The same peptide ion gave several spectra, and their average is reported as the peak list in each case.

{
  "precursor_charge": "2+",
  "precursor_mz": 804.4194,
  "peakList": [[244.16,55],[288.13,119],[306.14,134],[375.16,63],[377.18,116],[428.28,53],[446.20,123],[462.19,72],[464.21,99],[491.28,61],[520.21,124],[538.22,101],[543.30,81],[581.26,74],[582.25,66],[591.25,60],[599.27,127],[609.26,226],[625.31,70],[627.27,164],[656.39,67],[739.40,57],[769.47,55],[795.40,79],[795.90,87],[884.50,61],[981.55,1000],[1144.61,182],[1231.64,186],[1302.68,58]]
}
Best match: FSAASYPDLIDALPK
Confidence: near certain, 99%
Calculated monoisotopic mass: 1606.8243 Da
Residues whose order the peaks leave open: F1-A3, A12-L13, P14-K15
Peak annotations: 244.16 (y2), 428.28 (y4), 543.30 (y5), 656.39 (y6), 769.47 (y7), 884.50 (y8), 981.55 (y9), 491.28 (y9++), 1144.61 (y10), 1231.64 (y11), 1302.68 (y12), 306.14 (b3), 377.18 (b4), 464.21 (b5), 627.27 (b6), 288.13 (b3-H2O), 446.20 (b5-H2O), 609.26 (b6-H2O), 599.27 (a6), 795.40 (parent-H2O++), 795.90 (parent-NH3++), 625.31 (internal PDLIDA)

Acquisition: Taxonomy: Zea mays. Method used for fragmentation: CID.